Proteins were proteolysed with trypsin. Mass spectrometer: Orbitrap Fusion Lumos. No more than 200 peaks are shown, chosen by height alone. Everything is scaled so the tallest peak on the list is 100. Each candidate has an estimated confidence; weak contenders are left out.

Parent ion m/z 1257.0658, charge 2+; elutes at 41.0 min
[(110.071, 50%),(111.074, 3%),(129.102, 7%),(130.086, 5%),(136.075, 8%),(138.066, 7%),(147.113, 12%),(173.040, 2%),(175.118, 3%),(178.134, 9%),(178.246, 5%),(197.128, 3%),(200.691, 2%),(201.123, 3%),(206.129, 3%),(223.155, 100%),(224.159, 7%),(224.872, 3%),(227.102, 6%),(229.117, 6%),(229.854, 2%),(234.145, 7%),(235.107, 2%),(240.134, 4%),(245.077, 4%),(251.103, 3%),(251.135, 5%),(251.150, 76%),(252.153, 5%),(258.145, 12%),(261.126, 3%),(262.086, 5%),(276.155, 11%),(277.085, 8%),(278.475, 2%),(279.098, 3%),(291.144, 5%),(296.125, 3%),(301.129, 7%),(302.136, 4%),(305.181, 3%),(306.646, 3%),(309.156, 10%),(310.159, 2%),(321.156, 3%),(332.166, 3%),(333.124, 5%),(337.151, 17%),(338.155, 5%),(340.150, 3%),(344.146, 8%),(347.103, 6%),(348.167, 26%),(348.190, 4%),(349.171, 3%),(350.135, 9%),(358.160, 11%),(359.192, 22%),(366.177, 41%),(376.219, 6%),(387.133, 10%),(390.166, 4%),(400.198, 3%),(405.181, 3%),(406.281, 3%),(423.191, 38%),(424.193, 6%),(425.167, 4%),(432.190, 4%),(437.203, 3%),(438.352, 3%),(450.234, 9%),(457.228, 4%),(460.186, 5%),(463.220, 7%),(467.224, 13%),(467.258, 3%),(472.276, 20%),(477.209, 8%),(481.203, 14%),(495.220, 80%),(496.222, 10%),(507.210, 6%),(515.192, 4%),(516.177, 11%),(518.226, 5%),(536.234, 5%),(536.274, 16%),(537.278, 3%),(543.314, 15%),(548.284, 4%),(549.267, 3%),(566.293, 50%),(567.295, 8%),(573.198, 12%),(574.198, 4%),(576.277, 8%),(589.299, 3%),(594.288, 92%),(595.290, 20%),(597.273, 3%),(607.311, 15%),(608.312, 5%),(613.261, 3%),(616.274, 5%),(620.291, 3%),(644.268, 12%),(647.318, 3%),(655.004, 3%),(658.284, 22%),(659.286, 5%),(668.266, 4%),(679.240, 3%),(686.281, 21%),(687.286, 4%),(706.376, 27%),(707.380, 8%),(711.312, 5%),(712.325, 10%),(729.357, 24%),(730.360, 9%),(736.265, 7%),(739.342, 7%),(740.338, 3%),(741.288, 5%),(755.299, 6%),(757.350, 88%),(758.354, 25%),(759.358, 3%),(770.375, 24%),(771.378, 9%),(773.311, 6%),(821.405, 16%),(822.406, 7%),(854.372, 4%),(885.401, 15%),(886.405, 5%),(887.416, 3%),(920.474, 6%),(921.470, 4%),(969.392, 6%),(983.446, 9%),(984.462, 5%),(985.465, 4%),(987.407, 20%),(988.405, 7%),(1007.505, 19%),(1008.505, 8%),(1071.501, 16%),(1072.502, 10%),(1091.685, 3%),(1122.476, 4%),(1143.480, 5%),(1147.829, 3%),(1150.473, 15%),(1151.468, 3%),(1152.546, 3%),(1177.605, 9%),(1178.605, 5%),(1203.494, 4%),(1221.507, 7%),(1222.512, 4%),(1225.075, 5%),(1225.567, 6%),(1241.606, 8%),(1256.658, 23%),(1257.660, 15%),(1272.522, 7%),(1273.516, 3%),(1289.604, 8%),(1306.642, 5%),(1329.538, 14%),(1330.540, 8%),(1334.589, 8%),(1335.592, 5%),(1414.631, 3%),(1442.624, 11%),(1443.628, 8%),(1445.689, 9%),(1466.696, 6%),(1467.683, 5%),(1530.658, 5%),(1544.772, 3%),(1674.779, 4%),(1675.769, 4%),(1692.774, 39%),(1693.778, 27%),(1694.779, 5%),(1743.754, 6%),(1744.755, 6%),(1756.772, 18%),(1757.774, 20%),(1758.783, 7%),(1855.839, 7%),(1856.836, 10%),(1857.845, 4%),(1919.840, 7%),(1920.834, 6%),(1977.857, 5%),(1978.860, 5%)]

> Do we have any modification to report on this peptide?
Yes, the peptide carries carbamidomethylation on C9 and oxidation on M19.

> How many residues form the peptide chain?
The peptide is 21 residues long.

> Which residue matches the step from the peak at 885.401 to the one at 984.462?
Observed 99.061, residue mass 99.068, matched to valine (V).

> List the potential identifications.
HIDEVYPEC[Carbamidomethyl]EGISVDYAIM[Oxidation]EK - 99%

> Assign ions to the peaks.
223.155 a2
594.288 b5
757.350 b6
495.220 b4
251.150 b2
110.071 immonium H
566.293 a5
366.177 b3
1692.774 y15-CH4SO
423.191 y3
1693.778 y15-CH4SO M+1
706.376 y6-CH4SO
348.167 b3-H2O
758.354 b6 M+1
770.375 y6
729.357 a6
359.192 y3-CH4SO
686.281 internal PEC[Carbamidomethyl]EGI
472.276 y4-CH4SO
1757.774 y15 M+1
595.290 b5 M+1
1007.505 y9-CH4SO
1756.772 y15
536.274 y4
1071.501 y9
821.405 y7-CH4SO
607.311 y5
885.401 y7
543.314 y5-CH4SO
1329.538 b11
467.224 a4
147.113 y1
573.198 internal PEC[Carbamidomethyl]EG
258.145 y2-H2O
358.160 internal IDE
1442.624 b12
516.177 internal PEC[Carbamidomethyl]E
276.155 y2
387.133 internal PEC[Carbamidomethyl]
496.222 b4 M+1
1856.836 y16-CH4SO M+1
1072.502 y9 M+1
350.135 internal DYA
983.446 b8
730.360 a6 M+1
1177.605 y11-CH4SO
771.378 y6 M+1
1241.606 y11
567.295 a5 M+1
477.209 b4-H2O
576.277 b5-H2O
1330.540 b11 M+1
277.085 internal M[Oxidation]E
707.380 y6-CH4SO M+1
344.146 internal DEV
136.075 immonium Y
1008.505 y9-CH4SO M+1
1443.628 b12 M+1
1855.839 y16-CH4SO
739.342 b6-H2O
1919.840 y16
463.220 internal DYAI
224.159 a2 M+1
1272.522 b10
1758.783 y15 M+2
129.102 y1-H2O
822.406 y7-CH4SO M+1
424.193 y3 M+1
1920.834 y16 M+1
1744.755 b15 M+1
229.117 internal ID
1743.754 b15
347.103 internal C[Carbamidomethyl]EG
227.102 internal PE
507.210 internal DEVY
920.474 y8-CH4SO
1977.857 b17
984.462 y8
886.405 y7 M+1
1143.480 b9
130.086 y1-NH3
252.153 b2 M+1
1178.605 y11-CH4SO M+1
1694.779 y15-CH4SO M+2
608.312 y5 M+1
460.186 internal C[Carbamidomethyl]EGI
1978.860 b17 M+1
921.470 y8-CH4SO M+1
390.166 internal YPE
302.136 internal SVD
457.228 internal IDEV
245.077 internal DE
687.286 internal PEC[Carbamidomethyl]EGI M+1
348.190 internal YAI
1857.845 y16-CH4SO M+2
574.198 internal PEC[Carbamidomethyl]EG M+1
985.465 y8 M+1
1414.631 a12
261.126 internal IM[Oxidation]
537.278 y4 M+1
759.358 b6 M+2
405.181 y3-H2O
251.103 internal DY-CO
1273.516 b10 M+1
349.171 b3-H2O M+1
887.416 y7 M+2
111.074 immonium H M+1
201.123 internal IS
589.299 y5-H2O
279.098 internal DY
332.166 internal AIM[Oxidation]
340.150 internal IDE-H2O
235.107 internal YA